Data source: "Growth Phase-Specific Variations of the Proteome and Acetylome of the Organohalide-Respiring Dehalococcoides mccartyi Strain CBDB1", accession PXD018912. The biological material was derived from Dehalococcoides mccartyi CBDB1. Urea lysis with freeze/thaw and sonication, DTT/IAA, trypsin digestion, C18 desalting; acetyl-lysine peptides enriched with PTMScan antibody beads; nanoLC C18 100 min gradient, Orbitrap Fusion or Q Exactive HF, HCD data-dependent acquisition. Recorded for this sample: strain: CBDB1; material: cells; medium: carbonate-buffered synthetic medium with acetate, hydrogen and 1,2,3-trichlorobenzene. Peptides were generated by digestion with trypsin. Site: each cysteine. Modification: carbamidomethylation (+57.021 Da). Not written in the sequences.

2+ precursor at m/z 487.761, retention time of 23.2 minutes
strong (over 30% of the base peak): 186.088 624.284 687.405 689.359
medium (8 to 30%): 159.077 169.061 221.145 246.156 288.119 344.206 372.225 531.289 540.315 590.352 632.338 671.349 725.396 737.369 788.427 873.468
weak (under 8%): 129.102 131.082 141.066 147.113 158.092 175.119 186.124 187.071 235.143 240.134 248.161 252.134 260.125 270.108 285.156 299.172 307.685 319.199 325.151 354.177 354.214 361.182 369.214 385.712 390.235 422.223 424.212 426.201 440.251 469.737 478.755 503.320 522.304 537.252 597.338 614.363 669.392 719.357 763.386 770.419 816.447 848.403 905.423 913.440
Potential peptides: {"TGEPSLAATK": "99%"}
Monoisotopic mass: 973.5080 Da
Matched intensity: 39%
From protein: Lysine--tRNA ligase (lysS, Q3ZWX9)
Position in protein: 120-129
Explained peaks: y1-H2O = 129.102, a2 = 131.082, b2-H2O = 141.066, y1 = 147.113, b2 = 159.077, y2 = 248.161, a3 = 260.125, b3-H2O = 270.108, b3 = 288.119, y3 = 319.199, y7 2+ = 344.206, int PSLA = 369.214, y4-H2O = 372.225, y4 = 390.235, int PSLAA = 440.251, precursor-H2O 2+ = 478.755, y5 = 503.320, y6 = 590.352, y7-H2O = 669.392, y7 = 687.405, y8 = 816.447, y9 = 873.468